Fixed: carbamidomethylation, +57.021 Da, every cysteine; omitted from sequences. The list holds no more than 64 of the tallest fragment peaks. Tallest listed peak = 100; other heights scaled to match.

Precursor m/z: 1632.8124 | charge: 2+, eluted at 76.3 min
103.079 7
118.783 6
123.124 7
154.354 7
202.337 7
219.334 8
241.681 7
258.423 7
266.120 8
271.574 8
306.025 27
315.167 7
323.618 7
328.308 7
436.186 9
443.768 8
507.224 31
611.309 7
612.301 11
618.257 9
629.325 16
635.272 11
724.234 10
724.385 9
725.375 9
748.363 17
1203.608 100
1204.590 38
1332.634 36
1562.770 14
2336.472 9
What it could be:
- ATAASNLIEVFVDGQSVMVEPGTTVLQACEK (90%)
Modifications: only the fixed ones | Calculated monoisotopic mass: 3263.6054 Da | Bond coverage: 9 of 30 | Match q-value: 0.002 | Source protein: NADH-ubiquinone oxidoreductase 75 kDa subunit, mitochondrial (NDUFS1, P28331) | Taxon: Homo sapiens | Neutral mass: 3263.610 Da | Residues the ladder does not order: A1-A4, S5-L7, I8-V17, M18-V19, P21-V25, C29-K31
Fragment annotation: 315.167 [b_4+], 436.186 [y_3+], 507.224 [y_4+], 611.309 [b_7-H2O+], 612.301 [b_7-NH3+], 618.257 [y_5-NH3+], 629.325 [b_7+], 635.272 [y_5+], 725.375 [b_8-NH3+], 748.363 [y_6+], 1203.608 [y_11+], 1332.634 [y_12+], 1562.770 [y_14+]

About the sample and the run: Origin (species): Homo sapiens. Sample conditions: run type: fraction series; material: kidney cortex biopsy, pooled; fraction: gel slice 10. Proteolytic enzyme: trypsin. Instrument of acquisition: Q Exactive HF.